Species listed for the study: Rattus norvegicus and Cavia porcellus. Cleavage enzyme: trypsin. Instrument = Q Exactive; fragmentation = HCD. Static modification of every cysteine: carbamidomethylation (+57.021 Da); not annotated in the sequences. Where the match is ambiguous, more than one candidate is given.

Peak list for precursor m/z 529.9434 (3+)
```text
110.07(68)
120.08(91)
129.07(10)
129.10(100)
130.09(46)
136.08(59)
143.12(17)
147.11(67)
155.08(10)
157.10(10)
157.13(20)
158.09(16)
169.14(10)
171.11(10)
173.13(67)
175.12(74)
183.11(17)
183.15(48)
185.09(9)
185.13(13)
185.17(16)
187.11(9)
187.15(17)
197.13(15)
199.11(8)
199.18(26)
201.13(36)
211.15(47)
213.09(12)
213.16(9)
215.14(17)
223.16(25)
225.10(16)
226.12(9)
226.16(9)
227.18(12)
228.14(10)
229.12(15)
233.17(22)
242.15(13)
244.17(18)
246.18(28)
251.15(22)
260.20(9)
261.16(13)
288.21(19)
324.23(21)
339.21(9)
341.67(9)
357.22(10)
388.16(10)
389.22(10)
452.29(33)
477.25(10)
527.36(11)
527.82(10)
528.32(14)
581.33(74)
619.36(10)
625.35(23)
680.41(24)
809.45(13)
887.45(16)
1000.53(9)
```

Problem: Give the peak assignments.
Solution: 110.07 (imm H), 120.08 (imm F), 136.08 (imm Y), 158.09 (y1-NH3), 173.13 (a2), 175.12 (y1), 183.11 (b2-H2O), 201.13 (b2), 388.16 (YSH internal), 389.22 (y3), 625.35 (y5), 887.45 (y7), 1000.53 (y8)

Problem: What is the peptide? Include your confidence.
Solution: TVYSHLFDHVVDR
Est. probability: 99%

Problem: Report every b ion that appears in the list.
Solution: b2.

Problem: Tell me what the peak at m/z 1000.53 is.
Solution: Identity of m/z 1000.53: y8 - the last 8 residues (LFDHVVDR), charge 1+.